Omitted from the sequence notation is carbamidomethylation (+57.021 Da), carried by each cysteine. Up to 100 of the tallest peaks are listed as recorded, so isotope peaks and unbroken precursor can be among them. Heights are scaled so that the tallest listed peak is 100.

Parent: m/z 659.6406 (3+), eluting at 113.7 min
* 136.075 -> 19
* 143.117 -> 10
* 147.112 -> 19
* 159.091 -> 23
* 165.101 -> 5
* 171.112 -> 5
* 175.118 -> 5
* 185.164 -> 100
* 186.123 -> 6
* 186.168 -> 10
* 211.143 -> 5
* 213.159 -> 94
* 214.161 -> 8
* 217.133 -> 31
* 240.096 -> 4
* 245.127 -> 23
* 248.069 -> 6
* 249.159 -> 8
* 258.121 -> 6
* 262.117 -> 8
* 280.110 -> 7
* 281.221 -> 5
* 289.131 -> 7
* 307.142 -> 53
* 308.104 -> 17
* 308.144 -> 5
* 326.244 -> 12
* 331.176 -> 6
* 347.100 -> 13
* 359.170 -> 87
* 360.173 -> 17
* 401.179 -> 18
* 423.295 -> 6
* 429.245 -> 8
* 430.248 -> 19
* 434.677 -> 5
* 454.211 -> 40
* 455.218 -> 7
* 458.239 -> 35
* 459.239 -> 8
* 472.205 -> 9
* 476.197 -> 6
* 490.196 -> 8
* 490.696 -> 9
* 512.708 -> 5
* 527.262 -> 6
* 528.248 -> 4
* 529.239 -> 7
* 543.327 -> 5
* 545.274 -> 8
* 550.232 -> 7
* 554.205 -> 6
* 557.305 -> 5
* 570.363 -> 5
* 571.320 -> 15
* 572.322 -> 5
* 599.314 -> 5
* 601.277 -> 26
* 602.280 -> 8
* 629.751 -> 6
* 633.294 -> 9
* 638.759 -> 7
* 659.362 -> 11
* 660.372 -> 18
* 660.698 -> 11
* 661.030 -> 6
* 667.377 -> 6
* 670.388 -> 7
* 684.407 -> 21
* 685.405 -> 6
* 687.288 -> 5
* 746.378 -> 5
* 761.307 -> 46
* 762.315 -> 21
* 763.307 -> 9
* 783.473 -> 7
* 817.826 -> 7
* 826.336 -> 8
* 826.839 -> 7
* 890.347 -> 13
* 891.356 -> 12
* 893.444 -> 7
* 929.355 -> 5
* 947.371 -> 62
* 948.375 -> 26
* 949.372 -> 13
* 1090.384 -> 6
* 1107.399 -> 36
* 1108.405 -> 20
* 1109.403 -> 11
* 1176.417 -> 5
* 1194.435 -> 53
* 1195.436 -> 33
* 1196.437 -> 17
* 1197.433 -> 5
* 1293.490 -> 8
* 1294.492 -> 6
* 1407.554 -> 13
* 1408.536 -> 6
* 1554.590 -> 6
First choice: VIIPFNVSCGECFFCK (99%)
PTMs: only the fixed ones; Monoisotopic mass: 1975.8994 Da; Precursor mass error: +0.3 ppm; Intensity explained: 76%; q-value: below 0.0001; Organism: Bacillus atrophaeus; Measured neutral mass: 1975.900 Da; Residues whose order the peaks leave open: V1-I2
Annotated peaks: 147.112 y1, 185.164 a2, 186.168 a2 13C, 211.143 internal IP, 213.159 b2, 214.161 b2 13C, 217.133 internal PF-28, 245.127 internal PF, 248.069 internal SC, 262.117 internal FN, 280.110 internal CF-28, 289.131 y2-18, 307.142 y2, 308.104 internal CF, 308.144 y2 13C, 326.244 b3, 347.100 internal CGE, 359.170 internal PFN, 360.173 internal PFN 13C, 423.295 b4, 454.211 y3, 455.218 y3 13C, 458.239 internal PFNV, 459.239 internal PFNV 13C, 545.274 internal PFNVS, 554.205 y8^2, 570.363 b5, 601.277 y4, 602.280 y4 13C, 667.377 b6-17, 684.407 b6, 685.405 b6 13C, 761.307 y5, 762.315 y5 13C, 783.473 b7, 817.826 y13-17^2, 826.336 y13^2, 826.839 y13^2 13C, 890.347 y6, 891.356 y6 13C, 929.355 y7-18, 947.371 y7, 948.375 y7 13C, 949.372 y7 13C2, 1090.384 y8-17, 1107.399 y8, 1108.405 y8 13C, 1109.403 y8 13C2, 1176.417 y9-18, 1194.435 y9, 1195.436 y9 13C, 1196.437 y9 13C2, 1197.433 y9 13C3, 1293.490 y10, 1294.492 y10 13C, 1407.554 y11

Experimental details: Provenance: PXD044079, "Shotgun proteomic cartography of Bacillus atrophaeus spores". Biological source: Bacillus atrophaeus ATCC 9372. Recorded for this sample: strain: ATCC 9372; material: spores; extract: SDS-PAGE single band, trypsin digest. The proteins had been digested by trypsin. Tandem mass spectra were obtained on Q Exactive HF.